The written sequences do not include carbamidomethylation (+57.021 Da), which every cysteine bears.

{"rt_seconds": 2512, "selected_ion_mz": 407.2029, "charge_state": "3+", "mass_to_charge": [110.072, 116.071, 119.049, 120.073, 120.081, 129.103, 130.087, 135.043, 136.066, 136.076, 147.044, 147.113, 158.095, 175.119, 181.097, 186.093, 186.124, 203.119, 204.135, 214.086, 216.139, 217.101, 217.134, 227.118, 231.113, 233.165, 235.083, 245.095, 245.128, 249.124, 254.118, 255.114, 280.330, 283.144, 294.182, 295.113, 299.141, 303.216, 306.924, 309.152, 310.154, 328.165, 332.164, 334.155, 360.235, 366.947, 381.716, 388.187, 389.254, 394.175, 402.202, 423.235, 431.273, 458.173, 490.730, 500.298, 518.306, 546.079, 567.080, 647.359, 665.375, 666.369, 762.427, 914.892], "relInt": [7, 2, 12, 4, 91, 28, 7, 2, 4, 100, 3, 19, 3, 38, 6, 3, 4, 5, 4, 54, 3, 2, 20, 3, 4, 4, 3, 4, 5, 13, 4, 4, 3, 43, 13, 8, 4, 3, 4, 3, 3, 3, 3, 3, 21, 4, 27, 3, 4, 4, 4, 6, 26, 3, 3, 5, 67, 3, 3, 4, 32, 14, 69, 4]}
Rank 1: YFM[+15.9949]PFSAGKR
Confidence: 0.99
Modifications: oxidation on M3
Precursor mass error: +1.1 ppm
Observed mass: 1218.587 Da
Fragment matches:
* 175.119 = y1
* 303.216 = y2
* 360.235 = y3
* 431.273 = y4
* 216.139 = y4++
* 518.306 = y5
* 665.375 = y6
* 762.427 = y7
* 381.716 = y7++
* 458.173 = b3
* 158.095 = y1-NH3
* 500.298 = y5-H2O
* 647.359 = y6-H2O
* 394.175 = b3-CH4SO
* 283.144 = a2
* 186.124 = int. GK
* 217.101 = int. M[+15.9949]P-CO
* 217.134 = int. PF-CO
* 245.095 = int. M[+15.9949]P
* 245.128 = int. PF
* 295.113 = int. FM[+15.9949]
* 332.164 = int. PFS
* 120.081 = imm. F
* 136.076 = imm. Y

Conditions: Organism: Homo sapiens. For these spectra the fragmentation method was HCD.